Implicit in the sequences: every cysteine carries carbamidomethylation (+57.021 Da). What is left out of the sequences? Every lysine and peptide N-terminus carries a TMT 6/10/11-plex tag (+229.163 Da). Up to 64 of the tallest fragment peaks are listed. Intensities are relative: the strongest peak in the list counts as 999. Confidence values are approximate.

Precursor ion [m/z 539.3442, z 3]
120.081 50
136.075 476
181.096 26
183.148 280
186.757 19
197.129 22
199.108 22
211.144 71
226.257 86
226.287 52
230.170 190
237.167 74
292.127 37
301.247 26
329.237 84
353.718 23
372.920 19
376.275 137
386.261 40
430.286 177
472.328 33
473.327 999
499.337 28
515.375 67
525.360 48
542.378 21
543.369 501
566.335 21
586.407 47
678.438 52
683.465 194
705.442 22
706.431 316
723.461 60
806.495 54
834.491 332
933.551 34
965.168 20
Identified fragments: 376.28 y1, 473.33 y2, 237.17 y2++, 586.41 y3, 683.47 y4, 329.24 b1, 430.29 b2, 543.37 b3, 706.43 b4, 834.49 b5, 933.55 b6, 525.36 b3-H2O, 515.38 a3, 678.44 a4, 806.50 a5, 183.15 internal-PL-CO, 197.13 internal-VP, 211.14 internal-PL, 292.13 internal-YQ, 136.08 imm. Y, 230.17 cleaved tag
Best match: VTIYQVPLPK
Confidence: 99%
Modifications: only the fixed ones | Calculated monoisotopic mass: 1615.0115 Da | Mass error: -0.4 ppm | Intensity explained: 88% | Taxon: Homo sapiens | Stretches of unproven order: none

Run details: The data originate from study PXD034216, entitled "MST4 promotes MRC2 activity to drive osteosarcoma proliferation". Sampled organism(s): Homo sapiens. Recorded for this sample: strain: SaOS-2; material: osteosarcoma cells; tmt mix: MST4 overexpression and empty vector control, three replicates each. Enzyme used for proteolysis: trypsin. Spectra were recorded on Orbitrap Fusion using HCD fragmentation.